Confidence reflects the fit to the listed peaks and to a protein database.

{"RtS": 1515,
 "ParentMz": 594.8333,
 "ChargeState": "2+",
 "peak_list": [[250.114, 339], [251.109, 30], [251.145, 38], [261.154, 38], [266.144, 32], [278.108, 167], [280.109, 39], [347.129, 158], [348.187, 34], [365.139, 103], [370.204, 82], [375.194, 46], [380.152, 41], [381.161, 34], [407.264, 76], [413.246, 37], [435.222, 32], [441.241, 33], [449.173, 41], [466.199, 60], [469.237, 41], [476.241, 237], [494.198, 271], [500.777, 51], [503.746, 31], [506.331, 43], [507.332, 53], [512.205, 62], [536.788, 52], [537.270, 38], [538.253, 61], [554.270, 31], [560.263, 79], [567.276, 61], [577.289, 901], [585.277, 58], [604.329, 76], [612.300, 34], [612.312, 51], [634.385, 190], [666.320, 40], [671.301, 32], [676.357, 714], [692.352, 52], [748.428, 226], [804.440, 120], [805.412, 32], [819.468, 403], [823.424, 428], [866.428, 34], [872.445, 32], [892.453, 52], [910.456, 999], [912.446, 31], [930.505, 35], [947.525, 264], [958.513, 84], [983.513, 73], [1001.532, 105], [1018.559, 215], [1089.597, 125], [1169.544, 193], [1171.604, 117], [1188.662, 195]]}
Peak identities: y_3 at 407.264, y_4 at 506.331, y_6 at 634.385, y_7 at 748.428, y_8 at 819.468, y_9 at 947.525, y_10 at 1018.559, y_11 at 1089.597, b_4 at 370.204, b_5 at 441.241, b_7 at 612.312, y_9-NH3 at 930.505, y_10-NH3 at 1001.532, y_11-NH3++ at 536.788, b_6-H2O at 537.270, b_6-NH3 at 538.253, b_8-NH3 at 666.320, b_10-NH3 at 912.446, a_5 at 413.246, precursor at 1188.662
Match: VAAQANGAVFIK (almost certain)
Matched intensity: 27%; Observed mass: 1187.652 Da; Order not shown by the fragments: F10-K12

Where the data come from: For digestion, trypsin was used.